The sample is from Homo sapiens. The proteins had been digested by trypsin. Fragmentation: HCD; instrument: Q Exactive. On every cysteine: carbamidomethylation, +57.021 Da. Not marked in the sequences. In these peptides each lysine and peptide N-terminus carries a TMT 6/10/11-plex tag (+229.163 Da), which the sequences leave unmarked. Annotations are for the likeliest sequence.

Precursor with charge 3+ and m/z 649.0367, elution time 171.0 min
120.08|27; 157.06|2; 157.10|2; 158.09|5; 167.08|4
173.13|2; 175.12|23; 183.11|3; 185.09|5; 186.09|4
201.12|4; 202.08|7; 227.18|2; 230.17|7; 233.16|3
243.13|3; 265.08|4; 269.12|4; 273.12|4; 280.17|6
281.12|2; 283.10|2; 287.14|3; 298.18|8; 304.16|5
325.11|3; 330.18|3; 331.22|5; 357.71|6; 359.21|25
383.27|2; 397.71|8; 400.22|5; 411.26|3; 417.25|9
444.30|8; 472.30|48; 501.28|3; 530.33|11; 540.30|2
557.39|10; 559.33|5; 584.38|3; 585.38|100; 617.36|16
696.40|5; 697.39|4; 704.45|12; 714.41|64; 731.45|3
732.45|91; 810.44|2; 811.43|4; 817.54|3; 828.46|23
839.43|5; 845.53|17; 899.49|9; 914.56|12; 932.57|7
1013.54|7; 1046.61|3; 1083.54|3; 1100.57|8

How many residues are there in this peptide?
15 amino acid residues.

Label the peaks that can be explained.
m/z 120.08: immonium F
m/z 157.10: internal PS-CO
m/z 158.09: y1-NH3
m/z 167.08: internal PS-H2O
m/z 173.13: internal LS-CO
m/z 175.12: y1
m/z 183.11: internal LS-H2O
m/z 185.09: internal PS
m/z 186.09: internal NA
m/z 201.12: internal LS
m/z 202.08: internal SN
m/z 227.18: internal LL
m/z 230.17: cleaved tag
m/z 243.13: internal LE
m/z 273.12: internal SNA
m/z 280.17: internal PSL-H2O
m/z 287.14: y2-NH3
m/z 298.18: internal PSL
m/z 304.16: y2
m/z 331.22: a1
m/z 357.71: y6²⁺
m/z 359.21: b1
m/z 400.22: y3-NH3
m/z 411.26: internal PSLL
m/z 417.25: y3
m/z 444.30: a2
m/z 472.30: b2
m/z 530.33: y4
m/z 540.30: internal PSLLE
m/z 557.39: a3
m/z 585.38: b3
m/z 617.36: y5
m/z 696.40: y6-H2O
m/z 697.39: y6-NH3
m/z 704.45: a4
m/z 714.41: y6
m/z 732.45: b4
m/z 810.44: y7-H2O
m/z 811.43: y7-NH3
m/z 817.54: a5
m/z 828.46: y7
m/z 845.53: b5
m/z 899.49: y8
m/z 914.56: b6-H2O
m/z 932.57: b6
m/z 1013.54: y9
m/z 1046.61: b7
m/z 1083.54: y10-NH3
m/z 1100.57: y10

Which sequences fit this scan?
ELLFLSNANPSLLER (confidence 0.99)

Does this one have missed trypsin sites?
Count: 0.

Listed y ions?
y1, y2, y3, y4, y5, y6, y7, y8, y9 and y10.